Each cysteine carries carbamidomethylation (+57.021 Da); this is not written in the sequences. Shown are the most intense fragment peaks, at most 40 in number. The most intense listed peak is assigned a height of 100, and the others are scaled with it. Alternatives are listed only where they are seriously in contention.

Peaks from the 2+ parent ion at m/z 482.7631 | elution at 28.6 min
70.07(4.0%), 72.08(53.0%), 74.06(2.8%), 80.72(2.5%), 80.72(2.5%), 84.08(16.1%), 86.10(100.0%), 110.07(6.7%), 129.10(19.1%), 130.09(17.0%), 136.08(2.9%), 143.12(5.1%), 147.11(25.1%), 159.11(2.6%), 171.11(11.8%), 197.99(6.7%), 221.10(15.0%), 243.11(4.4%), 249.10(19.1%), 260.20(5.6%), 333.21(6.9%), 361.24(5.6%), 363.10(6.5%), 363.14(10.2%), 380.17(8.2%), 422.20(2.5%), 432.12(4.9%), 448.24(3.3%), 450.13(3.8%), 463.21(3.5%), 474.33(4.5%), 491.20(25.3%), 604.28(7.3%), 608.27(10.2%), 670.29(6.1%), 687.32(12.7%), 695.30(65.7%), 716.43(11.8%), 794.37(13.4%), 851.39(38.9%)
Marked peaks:
ion	m/z
y1+	147.11
y2+	260.20
y3+	361.24
y4+	474.33
y6+	716.43
b2+	249.10
b3+	363.14
b4+	491.20
b5+	604.28
y1-H2O+	129.10
y1-NH3+	130.09
b6-H2O+	687.32
a2+	221.10
a4+	463.21
int NQ	243.11
int HNQ	380.17
imm T	74.06
imm K-NH3	84.08
imm L/I	86.10
imm H	110.07
Proposed sequence: [Gln->pyro-Glu]-QHNQLTIK
Assignment confidence: very strong, 99%
Modified residues: cyclisation to pyroglutamate on the N-terminus; Calculated monoisotopic mass: 963.5138 Da; Mass error: -2.2 ppm; Intensity explained: 56%; Observed mass: 963.512 Da
Likely also present: LGVSCDSVK/2 at m/z 482.74, with b2+ 171.11, y3+ 333.21, y4+ 448.24, y5+ 608.27, y6+ 695.30, y7+ 794.37, y8+ 851.39

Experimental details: The biological material was derived from Schistosoma mansoni. Recorded for this sample: material: esophageal fragment of adult worm; time: adult, 45 days after mouse infection. Digestion protease: trypsin. Source instrument: Q Exactive HF.